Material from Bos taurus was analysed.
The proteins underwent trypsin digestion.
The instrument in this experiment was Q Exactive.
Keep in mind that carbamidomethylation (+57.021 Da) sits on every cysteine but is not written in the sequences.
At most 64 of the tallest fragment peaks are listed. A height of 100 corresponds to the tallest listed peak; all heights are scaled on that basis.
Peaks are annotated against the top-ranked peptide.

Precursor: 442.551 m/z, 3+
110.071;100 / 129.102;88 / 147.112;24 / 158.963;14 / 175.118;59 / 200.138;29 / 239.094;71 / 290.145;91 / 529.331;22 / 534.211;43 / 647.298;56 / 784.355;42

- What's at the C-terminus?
  Arginine (R)

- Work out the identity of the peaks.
    175.118 y1 +R
  290.145 y2 +D
  534.211 y4 +ED
  647.298 y5 +L
  784.355 y6 +H
  200.138 b2 +KA
  110.071 immonium H

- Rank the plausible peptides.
  KADVQHLEDDR
Match confidence: 99%